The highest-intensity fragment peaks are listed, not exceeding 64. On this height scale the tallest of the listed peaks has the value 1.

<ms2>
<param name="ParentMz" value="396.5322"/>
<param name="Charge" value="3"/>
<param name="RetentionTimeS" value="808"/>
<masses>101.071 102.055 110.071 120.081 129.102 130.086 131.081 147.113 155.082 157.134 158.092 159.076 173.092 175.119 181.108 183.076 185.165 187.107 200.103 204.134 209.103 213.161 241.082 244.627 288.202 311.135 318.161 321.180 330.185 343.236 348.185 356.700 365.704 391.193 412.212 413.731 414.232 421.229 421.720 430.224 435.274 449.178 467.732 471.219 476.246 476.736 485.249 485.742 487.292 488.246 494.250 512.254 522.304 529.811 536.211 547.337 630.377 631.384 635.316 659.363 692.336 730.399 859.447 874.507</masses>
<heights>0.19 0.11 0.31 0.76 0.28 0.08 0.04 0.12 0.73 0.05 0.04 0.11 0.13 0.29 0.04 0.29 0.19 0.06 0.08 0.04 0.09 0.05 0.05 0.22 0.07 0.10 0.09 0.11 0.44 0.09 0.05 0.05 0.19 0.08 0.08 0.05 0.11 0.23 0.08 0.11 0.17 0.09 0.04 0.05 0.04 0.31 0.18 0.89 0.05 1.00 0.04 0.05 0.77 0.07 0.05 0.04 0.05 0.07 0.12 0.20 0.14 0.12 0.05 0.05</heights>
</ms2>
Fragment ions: 101.07 (immonium Q), 102.06 (a(1)), 110.07 (immonium H), 120.08 (immonium F), 158.09 (y(1)-NH3), 173.09 (a(2)), 175.12 (y(1)), 181.11 (AH-CO internal), 183.08 (b(2)-H2O), 200.10 (AQ internal), 209.10 (AH internal), 288.20 (y(2)), 311.14 (b(3)-H2O), 321.18 (y(5)-H2O^2+), 330.19 (y(5)^2+), 356.70 (y(6)-H2O^2+), 365.70 (y(6)^2+), 430.22 (y(7)^2+), 435.27 (y(3)), 485.25 (y(8)-H2O^2+), 485.74 (y(8)-NH3^2+), 494.25 (y(8)^2+), 522.30 (y(4)), 659.36 (y(5)), 730.40 (y(6)), 859.45 (y(7))
Possible identities:
  EAQEAHSFIR (prob. 0.99)
Modified residues: none
Molecular formula: C51H78N16O17
Monoisotopic mass: 1186.5731 Da
Intensity explained: 53%
Bonds covered: 8 of 9
Protein match: Triosephosphate isomerase (tpiA, B2UP29)
Residues: 185-194
Protein's organism: Akkermansia muciniphila
Observed mass: 1186.575 Da
Probable co-eluting peptide: TGFPTDR (2+), giving 159.08 (b(2)), 391.19 (y(3)), 488.25 (y(4)), 635.32 (y(5)), 692.34 (y(6))

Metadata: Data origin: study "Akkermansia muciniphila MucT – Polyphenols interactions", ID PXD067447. The sample material stems from Akkermansia muciniphila ATCC BAA-835. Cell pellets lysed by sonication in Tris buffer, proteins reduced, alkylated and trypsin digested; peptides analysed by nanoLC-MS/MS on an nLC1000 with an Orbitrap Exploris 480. Experimental condition: strain: MucT (ATCC BAA-835); material: cells; medium: basal medium; treatment: vehicle control; time: 12 h. Proteolytic enzyme: trypsin. Instrument: Orbitrap Exploris 480; fragmentation: HCD.